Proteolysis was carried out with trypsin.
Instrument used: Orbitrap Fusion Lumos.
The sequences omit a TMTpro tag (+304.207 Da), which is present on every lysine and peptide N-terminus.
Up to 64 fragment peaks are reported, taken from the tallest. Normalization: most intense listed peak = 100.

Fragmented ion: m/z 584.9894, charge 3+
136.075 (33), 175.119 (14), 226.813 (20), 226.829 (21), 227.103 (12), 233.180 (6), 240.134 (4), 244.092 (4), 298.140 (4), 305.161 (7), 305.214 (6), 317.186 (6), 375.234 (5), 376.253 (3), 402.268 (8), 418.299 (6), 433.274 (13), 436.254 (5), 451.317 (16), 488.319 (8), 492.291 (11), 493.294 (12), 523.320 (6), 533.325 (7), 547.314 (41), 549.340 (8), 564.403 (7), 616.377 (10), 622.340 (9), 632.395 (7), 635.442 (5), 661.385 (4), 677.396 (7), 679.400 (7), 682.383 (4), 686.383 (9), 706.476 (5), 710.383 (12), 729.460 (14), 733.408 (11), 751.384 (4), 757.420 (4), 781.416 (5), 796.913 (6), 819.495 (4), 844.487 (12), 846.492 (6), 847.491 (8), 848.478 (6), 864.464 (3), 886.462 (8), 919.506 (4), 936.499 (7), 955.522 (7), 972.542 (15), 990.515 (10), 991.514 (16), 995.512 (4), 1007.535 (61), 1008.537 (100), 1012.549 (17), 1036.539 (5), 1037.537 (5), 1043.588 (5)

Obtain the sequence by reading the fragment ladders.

Neutral precursor mass: 1751.946 Da, from m/z 584.9894 at charge 3+.

The y-ion series, read from the C-terminus, with a start of 19.018 (water plus a proton):
y1 175.119: +156.101 = R
y3 375.234: +200.115 = a mass that would fit L/I + S, or T + V
y4 488.319: +113.085 = L/I
y5 616.377: +128.058 = Q
y6 729.460: +113.083 = L/I
y7 844.487: +115.027 = D
y8 972.542: +128.055 = Q
y9 1043.588: +71.046 = A
Remaining mass between the last y ion and MH+: 709.37 = a stretch that the mass alone does not identify

From the N-terminus, the b series, with one proton (1.007) as its origin:
b1 433.274: +432.267 = Q with the terminal +304.21
b2 547.314: +114.040 = N
b3 710.383: +163.069 = Y
b4 781.416: +71.033 = A

So far the sequence reads QNYAQDLQL(200.115 Da)R, with masses in place of the unread parts. Mass does not tell L from I, so L stands for either.

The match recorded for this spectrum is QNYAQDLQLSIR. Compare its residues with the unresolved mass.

- SI: calculated 200.116, observed 200.115
Whole peptide: calculated 1751.949 Da, measured 1751.946.

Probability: 0.99
Peaks accounted for:
immonium Y 136.075
y1 175.119
tag ion 305.214
y3 375.234
b1 433.274
y4 488.319
b2 547.314
y5 616.377
a3 682.383
b3 710.383
y6 729.460
b4 781.416
y7 844.487
y8-NH3 955.522
y8 972.542
y9 1043.588